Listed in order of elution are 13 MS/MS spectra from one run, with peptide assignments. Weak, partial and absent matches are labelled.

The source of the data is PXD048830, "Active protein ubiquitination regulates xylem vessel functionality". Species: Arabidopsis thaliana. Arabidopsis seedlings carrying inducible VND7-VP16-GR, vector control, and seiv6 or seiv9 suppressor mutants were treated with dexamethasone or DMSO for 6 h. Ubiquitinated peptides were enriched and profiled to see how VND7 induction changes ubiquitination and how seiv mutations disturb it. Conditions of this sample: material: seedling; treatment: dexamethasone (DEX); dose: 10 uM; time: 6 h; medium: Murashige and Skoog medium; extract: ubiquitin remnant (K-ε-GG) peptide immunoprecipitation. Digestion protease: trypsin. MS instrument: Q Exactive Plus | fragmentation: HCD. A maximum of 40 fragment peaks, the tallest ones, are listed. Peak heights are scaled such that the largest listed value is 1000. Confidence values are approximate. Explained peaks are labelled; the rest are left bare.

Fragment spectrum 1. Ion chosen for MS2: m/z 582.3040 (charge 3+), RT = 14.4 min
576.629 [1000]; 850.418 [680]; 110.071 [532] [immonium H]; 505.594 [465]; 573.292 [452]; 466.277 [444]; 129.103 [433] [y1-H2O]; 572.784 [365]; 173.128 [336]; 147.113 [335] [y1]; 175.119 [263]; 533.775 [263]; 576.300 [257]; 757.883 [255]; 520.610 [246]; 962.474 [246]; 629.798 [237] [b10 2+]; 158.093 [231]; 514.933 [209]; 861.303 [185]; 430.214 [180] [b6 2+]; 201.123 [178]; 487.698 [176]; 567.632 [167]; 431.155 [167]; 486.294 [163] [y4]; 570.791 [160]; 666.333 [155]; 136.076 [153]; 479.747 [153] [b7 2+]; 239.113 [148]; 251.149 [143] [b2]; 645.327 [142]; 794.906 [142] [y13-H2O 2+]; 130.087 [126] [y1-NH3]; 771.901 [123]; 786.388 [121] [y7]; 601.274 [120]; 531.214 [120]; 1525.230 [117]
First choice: HLDNK[+114.0429]HVANDPELK selected as M+1
Conf.: uncertain
Not ruled out: none found

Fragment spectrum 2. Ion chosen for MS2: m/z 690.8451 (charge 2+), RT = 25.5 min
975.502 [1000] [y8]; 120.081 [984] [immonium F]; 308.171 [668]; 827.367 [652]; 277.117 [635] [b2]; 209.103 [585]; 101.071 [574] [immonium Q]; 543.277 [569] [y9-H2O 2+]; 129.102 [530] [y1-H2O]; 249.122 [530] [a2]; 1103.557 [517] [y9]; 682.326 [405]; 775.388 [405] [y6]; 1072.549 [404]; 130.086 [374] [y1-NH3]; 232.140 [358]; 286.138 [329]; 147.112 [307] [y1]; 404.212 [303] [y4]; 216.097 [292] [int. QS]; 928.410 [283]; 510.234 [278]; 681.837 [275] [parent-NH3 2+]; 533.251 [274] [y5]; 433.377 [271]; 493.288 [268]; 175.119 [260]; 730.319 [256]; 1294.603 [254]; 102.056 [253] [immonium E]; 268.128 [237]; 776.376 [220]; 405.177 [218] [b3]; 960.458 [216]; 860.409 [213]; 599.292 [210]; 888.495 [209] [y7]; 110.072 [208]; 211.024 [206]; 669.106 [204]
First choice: FEQSLK[+114.0429]EAADK selected as M+1
Conf.: secure
Not ruled out: none found
Residues the ladder does not order: F1-E2, A8-D10

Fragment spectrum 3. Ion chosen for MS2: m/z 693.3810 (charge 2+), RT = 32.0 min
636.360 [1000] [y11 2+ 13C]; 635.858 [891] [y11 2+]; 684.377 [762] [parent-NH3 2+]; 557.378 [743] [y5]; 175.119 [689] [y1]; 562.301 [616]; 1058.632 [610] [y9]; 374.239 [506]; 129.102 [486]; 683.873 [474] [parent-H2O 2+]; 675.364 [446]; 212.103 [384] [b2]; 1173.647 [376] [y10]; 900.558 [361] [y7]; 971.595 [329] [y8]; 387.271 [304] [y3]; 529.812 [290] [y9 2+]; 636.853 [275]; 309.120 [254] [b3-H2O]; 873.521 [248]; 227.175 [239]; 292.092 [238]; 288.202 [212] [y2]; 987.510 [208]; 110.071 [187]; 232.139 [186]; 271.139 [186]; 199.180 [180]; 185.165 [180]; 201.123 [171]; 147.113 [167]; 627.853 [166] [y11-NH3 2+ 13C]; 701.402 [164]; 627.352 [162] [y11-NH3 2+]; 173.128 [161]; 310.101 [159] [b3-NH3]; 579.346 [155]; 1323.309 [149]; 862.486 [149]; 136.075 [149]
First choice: NPDSATK[+114.0429]GIVLR selected as M+1
Conf.: secure
Not ruled out: none found
Residues the ladder does not order: T6-K7, G8-I9

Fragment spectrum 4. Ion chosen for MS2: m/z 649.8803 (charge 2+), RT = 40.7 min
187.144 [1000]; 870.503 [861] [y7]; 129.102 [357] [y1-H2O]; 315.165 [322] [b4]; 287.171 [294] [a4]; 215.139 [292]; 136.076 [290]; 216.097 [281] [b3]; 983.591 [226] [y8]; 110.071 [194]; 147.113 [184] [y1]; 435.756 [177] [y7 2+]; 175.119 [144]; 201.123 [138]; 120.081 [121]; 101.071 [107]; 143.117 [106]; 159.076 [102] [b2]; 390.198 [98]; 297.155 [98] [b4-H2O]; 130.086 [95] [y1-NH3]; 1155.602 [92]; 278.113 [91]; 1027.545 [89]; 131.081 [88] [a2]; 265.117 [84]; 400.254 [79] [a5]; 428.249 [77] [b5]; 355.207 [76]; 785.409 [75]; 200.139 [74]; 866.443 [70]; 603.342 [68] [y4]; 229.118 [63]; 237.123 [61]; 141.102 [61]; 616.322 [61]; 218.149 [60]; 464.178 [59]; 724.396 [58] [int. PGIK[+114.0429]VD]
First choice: SAGVLPGIK[+114.0429]VDK selected as M+1
Conf.: secure
Not ruled out: none found
Source protein: Fructose-bisphosphate aldolase 6, cytosolic (FBA6, Q9SJQ9) | Location: 95-106 | Residues the ladder does not order: S1-A2, P6-I8, K9-D11

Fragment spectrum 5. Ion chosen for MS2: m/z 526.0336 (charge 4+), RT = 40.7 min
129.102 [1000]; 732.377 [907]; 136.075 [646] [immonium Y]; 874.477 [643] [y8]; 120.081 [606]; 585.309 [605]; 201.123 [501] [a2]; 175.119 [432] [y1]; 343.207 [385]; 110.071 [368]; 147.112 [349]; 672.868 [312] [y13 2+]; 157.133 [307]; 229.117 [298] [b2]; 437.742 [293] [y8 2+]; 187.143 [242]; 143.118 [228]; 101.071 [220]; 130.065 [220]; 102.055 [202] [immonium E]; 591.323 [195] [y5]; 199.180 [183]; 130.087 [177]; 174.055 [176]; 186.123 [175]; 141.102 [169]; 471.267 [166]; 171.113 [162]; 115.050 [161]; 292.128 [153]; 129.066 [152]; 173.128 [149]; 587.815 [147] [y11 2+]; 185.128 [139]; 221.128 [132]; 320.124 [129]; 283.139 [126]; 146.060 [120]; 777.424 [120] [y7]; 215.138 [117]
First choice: VEEGVK[+114.0429]GIDGKPSVGPVYR selected as M+1
Conf.: probable
Not ruled out: none found
Residues the ladder does not order: V1-E2, E3-K6, G7-I8, D9-K11, S13-V14, G15-Y18

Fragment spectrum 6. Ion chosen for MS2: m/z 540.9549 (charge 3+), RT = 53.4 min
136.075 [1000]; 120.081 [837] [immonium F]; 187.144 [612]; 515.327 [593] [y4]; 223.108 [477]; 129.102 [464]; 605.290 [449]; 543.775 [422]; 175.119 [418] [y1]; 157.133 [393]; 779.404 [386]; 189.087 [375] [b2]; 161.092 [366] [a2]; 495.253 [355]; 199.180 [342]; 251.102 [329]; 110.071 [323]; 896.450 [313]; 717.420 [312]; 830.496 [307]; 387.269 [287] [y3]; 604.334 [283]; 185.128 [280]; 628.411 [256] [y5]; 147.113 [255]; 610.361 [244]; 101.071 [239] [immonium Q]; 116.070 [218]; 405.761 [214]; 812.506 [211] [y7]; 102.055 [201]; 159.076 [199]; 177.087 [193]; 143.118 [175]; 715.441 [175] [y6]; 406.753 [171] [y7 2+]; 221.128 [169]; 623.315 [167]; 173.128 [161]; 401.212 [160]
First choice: TSFK[+114.0429]DDPSLQIVR selected as M+1
Conf.: secure
Not ruled out: none found
Source protein: Uncharacterized protein At2g34460, chloroplastic (At2g34460, Q8H124) | Location: 85-97 | Residues the ladder does not order: T1-S2, F3-D6, I11-V12

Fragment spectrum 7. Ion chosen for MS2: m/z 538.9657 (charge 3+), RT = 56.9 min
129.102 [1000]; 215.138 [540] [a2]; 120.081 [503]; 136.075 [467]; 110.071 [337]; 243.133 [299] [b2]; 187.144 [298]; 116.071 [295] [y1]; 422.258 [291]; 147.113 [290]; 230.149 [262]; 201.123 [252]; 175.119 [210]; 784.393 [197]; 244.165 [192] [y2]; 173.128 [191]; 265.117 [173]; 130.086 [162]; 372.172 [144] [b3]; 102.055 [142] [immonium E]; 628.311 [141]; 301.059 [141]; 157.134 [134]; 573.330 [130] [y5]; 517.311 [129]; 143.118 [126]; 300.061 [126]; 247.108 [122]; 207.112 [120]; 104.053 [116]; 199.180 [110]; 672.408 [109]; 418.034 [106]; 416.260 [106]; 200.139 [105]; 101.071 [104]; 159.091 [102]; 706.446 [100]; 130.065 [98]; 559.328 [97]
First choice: LEELSK[+114.0429]NIDLTKP selected as M+1
Conf.: uncertain
Not ruled out: none found

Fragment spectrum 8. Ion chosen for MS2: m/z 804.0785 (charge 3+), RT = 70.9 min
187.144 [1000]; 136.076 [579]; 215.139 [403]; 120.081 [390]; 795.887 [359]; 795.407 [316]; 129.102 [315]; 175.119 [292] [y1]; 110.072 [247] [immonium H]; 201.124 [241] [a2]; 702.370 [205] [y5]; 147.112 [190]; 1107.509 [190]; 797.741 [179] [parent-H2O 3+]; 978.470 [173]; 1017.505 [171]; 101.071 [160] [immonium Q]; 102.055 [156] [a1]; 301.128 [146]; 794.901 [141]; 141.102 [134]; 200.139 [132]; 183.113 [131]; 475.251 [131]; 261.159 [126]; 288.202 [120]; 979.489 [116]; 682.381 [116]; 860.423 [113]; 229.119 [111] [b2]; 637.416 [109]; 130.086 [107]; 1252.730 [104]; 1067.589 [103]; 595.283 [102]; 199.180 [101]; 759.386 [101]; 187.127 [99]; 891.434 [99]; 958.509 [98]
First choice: EVSHEWDLVNK[+114.0429]QKPIWMR selected as M+1
Conf.: outside chance
Not ruled out: EVSHEWDLVNKQK[+114.0429]PIWMR selected as M+1 (outside chance)

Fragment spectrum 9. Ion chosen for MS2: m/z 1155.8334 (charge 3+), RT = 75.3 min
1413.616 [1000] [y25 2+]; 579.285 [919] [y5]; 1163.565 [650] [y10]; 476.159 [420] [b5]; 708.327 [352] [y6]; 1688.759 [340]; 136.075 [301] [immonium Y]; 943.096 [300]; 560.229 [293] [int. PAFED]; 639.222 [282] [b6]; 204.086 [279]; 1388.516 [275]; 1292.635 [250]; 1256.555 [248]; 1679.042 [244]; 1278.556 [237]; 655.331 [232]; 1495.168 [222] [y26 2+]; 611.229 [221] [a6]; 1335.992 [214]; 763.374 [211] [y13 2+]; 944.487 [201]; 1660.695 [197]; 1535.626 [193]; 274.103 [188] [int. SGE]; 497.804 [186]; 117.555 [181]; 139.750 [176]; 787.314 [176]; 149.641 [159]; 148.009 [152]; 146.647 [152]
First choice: SDSGEYPAFEDSYGDGVYAYQGGK[+114.0429]VEPYGSR selected as M+1
Conf.: uncertain
Not ruled out: none found

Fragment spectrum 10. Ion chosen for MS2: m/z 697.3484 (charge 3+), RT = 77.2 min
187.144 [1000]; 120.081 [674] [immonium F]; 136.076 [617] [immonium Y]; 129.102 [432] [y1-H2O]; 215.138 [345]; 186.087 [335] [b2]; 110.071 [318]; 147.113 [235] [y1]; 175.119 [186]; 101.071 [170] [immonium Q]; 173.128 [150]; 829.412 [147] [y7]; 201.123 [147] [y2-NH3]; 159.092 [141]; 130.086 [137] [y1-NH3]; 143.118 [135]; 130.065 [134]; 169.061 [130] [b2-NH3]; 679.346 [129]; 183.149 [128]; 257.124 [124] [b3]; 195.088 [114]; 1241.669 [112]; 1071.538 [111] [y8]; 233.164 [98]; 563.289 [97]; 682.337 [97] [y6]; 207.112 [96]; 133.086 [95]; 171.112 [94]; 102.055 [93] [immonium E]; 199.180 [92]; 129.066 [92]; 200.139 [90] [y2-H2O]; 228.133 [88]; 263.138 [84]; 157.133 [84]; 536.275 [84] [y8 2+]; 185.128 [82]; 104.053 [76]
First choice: GQALADEYGIK[+114.0429]FFETSAK selected as M+1
Conf.: probable
Not ruled out: none found
Residues the ladder does not order: G1-Q2, L4-I10, F13-A17

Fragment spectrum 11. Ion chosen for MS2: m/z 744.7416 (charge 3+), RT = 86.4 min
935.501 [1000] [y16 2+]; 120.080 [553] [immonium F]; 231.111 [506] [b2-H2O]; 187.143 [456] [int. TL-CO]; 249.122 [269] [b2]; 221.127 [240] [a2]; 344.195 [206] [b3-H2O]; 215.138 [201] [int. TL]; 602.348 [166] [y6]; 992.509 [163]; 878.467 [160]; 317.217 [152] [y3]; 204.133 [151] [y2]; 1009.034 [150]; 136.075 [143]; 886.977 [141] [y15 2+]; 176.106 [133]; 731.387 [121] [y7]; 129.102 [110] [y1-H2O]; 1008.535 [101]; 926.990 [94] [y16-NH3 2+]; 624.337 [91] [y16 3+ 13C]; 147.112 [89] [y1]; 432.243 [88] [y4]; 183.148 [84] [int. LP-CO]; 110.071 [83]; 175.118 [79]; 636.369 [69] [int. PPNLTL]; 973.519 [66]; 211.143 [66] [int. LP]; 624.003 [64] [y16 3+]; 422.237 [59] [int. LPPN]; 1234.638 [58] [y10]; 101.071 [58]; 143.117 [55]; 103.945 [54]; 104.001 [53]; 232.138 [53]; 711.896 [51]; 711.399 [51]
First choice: FTLPPNLTLK[+114.0429]NFEGLDLGK selected as M+1
Conf.: secure
Not ruled out: none found
Residues the ladder does not order: F1-T2, P5-L9, K10-F12, G14-L15

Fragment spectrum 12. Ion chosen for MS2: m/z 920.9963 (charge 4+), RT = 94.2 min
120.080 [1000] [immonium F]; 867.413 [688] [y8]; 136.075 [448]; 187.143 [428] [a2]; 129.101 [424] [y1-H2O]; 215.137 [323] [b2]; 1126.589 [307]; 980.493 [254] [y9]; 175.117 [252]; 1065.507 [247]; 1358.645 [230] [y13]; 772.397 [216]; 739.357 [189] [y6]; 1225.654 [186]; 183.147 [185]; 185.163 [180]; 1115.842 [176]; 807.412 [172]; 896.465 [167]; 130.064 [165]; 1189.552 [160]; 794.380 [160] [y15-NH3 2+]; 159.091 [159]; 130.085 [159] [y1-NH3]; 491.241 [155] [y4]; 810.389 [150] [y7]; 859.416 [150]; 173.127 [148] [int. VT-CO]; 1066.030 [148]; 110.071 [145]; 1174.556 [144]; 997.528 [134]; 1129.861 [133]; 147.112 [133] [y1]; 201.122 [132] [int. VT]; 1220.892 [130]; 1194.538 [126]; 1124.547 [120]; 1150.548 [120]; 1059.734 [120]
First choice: TILTK[+114.0429]IPDNIILTPVTGNGFVSGSFIGATFEQSK selected as M+1
Conf.: uncertain
Not ruled out: none found

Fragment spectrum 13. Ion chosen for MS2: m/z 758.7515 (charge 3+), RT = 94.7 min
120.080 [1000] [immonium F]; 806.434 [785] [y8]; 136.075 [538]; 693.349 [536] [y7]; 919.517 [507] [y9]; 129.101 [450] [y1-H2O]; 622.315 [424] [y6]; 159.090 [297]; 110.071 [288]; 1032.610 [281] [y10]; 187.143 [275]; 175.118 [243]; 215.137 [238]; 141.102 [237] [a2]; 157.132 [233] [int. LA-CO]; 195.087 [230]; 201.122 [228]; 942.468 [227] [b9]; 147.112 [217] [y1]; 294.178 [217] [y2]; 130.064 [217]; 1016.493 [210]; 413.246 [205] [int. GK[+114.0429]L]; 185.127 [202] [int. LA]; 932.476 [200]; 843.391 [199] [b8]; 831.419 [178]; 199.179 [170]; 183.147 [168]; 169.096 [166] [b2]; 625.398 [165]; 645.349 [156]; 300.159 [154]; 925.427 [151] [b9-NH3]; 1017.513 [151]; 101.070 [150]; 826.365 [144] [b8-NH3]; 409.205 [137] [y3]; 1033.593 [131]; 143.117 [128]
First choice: APNNFGEIVGK[+114.0429]LILAGGVDFK selected as M+1
Conf.: secure
Not ruled out: none found
Residues the ladder does not order: A1-P2, N3-I8, G10-K11, G16-V18